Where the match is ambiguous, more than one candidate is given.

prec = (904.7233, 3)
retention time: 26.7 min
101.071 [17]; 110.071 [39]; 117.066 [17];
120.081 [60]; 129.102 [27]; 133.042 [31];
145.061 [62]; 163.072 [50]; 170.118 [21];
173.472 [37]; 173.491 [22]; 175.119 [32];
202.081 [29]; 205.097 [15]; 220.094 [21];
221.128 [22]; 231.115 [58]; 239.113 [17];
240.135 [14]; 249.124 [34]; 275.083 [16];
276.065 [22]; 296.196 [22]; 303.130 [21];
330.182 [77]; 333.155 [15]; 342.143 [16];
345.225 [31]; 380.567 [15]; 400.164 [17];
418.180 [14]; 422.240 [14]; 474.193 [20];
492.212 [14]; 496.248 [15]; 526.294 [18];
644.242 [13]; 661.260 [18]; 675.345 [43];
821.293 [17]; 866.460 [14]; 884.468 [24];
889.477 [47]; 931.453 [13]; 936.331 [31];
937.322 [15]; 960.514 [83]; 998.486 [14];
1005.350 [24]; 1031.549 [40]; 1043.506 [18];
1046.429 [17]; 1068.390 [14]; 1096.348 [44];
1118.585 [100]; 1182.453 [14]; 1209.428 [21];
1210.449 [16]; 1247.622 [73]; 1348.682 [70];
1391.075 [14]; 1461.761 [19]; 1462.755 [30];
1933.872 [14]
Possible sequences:
#1 KEC[Carbamidomethyl]ENC[Carbamidomethyl]DC[Carbamidomethyl]LQGFQLTHSLGGGTGSG [0.90]
Matched intensity: 32%
Cleavages seen: 10 of 24
Source protein: Tubulin beta-3 chain (Tubb3, Q9ERD7)
Species: Mus musculus
Observed mass: 2711.148 Da
Order not fixed by the main ion series: K1-C3, E4-N5, Q10-Q13, L14-L18, G19-T22, S24-G25
Peaks accounted for:
101.071 [17] "immonium Q"; 110.071 [39] "immonium H"; 117.066 [17] "?";
120.081 [60] "immonium F"; 129.102 [27] "?"; 133.042 [31] "immonium C(cam)";
145.061 [62] "y2-H2O"; 163.072 [50] "y2"; 170.118 [21] "?";
173.472 [37] "?"; 173.491 [22] "?"; 175.119 [32] "?";
202.081 [29] "y3-H2O"; 205.097 [15] "?"; 220.094 [21] "y3";
221.128 [22] "?"; 231.115 [58] "?"; 239.113 [17] "?";
240.135 [14] "b2-H2O"; 249.124 [34] "?"; 275.083 [16] "?";
276.065 [22] "?"; 296.196 [22] "?"; 303.130 [21] "y4-H2O";
330.182 [77] "?"; 333.155 [15] "int QGF"; 342.143 [16] "?";
345.225 [31] "?"; 380.567 [15] "?"; 400.164 [17] "b3-H2O";
418.180 [14] "b3"; 422.240 [14] "?"; 474.193 [20] "y7-H2O";
492.212 [14] "y7"; 496.248 [15] "?"; 526.294 [18] "?";
644.242 [13] "b5-NH3"; 661.260 [18] "b5"; 675.345 [43] "?";
821.293 [17] "b6"; 866.460 [14] "?"; 884.468 [24] "?";
889.477 [47] "?"; 931.453 [13] "?"; 936.331 [31] "b7";
937.322 [15] "?"; 960.514 [83] "?"; 998.486 [14] "?";
1005.350 [24] "?"; 1031.549 [40] "?"; 1043.506 [18] "y12";
1046.429 [17] "?"; 1068.390 [14] "?"; 1096.348 [44] "b8";
1118.585 [100] "?"; 1182.453 [14] "?"; 1209.428 [21] "b9";
1210.449 [16] "?"; 1247.622 [73] "?"; 1348.682 [70] "?";
1391.075 [14] "?"; 1461.761 [19] "?"; 1462.755 [30] "?";
1933.872 [14] "?"

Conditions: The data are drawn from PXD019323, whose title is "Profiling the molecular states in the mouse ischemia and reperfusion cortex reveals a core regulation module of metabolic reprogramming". This sample is of Mus musculus origin. Protein cleavage by trypsin. The peptide ions were fragmented by HCD; the mass spectrometer was Q Exactive Plus.